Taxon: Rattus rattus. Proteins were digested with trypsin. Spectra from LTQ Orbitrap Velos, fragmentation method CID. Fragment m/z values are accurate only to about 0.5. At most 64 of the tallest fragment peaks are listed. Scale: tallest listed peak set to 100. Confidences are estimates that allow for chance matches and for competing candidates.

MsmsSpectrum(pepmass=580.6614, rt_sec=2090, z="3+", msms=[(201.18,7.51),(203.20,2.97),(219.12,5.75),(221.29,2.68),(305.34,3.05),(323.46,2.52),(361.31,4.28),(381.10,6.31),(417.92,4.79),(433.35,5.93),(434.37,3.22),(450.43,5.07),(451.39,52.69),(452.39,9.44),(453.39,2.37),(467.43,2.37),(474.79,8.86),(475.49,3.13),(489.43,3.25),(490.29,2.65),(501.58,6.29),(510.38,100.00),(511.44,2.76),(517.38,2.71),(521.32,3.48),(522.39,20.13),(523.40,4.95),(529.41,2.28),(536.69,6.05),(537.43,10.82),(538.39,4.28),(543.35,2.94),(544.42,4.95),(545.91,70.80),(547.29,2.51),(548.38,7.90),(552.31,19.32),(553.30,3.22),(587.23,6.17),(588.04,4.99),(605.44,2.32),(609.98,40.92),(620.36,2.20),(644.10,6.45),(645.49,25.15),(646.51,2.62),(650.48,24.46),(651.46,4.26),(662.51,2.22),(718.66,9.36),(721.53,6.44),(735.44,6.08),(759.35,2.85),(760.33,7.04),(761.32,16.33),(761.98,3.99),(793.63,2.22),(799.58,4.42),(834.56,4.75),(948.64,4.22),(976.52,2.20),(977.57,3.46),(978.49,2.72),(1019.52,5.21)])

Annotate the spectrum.
m/z 451.39: y1
m/z 522.39: y2
m/z 650.48: y4
m/z 721.53: y5
m/z 620.36: b3
m/z 735.44: b4
m/z 834.56: b5
m/z 948.64: b6
m/z 474.79: b6++
m/z 1019.52: b7
m/z 510.38: b7++
m/z 545.91: b8++
m/z 609.98: b10++
m/z 645.49: b11++
m/z 433.35: y1-H2O
m/z 552.31: y9-NH3++ or y9-H2O++
m/z 452.39: y1 isotope
m/z 523.40: y2 isotope
m/z 651.46: y4 isotope

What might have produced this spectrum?
#1 (itraq8)-SDIDVNAAAGAK(itraq8) - high